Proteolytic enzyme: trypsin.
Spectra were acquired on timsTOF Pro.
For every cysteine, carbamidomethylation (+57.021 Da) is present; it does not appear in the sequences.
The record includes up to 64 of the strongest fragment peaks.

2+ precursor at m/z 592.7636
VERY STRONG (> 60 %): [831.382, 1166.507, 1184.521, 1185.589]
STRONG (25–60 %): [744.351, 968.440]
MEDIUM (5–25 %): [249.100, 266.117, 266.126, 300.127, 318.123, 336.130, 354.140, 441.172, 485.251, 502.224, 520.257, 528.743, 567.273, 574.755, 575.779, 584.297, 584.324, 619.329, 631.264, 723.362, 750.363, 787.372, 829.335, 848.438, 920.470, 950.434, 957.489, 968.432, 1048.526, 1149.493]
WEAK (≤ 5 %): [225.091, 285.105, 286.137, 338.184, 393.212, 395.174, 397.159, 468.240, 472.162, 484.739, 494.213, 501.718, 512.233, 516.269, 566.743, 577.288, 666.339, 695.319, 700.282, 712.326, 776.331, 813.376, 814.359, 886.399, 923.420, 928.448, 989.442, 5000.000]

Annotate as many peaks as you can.
y_2+ +YR: 338.184
y_3+ +F: 485.251
y_4+ +V: 584.324
y_5+ +C: 744.351
y_6+ +S: 831.382
y_7+ +H: 968.440
b_3+ +ESH: 354.140
b_4+ +S: 441.172
y_6-H2O+: 813.376
y_6-NH3+: 814.359
y_7-H2O+: 950.434
b_3-H2O+: 336.130
b_7-H2O+: 829.335
p+: 1184.521
int. SHSC: 472.162

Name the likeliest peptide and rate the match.
ESHSCVFYR [0.99]

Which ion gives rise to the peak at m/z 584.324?
m/z: 584.324 | Ion: y_4+ | Description: the last 4 residues (VFYR), charge 1+

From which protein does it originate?
Fibronectin type-III domain-containing protein (EDS130_LOCUS31428, A0A815ELN9, Adineta ricciae), residues 187 to 195; it is shared, with other genes numbering 2.

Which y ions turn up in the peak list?
y2, y3, y4, y5, y6 and y7.

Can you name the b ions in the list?
b3 and b4.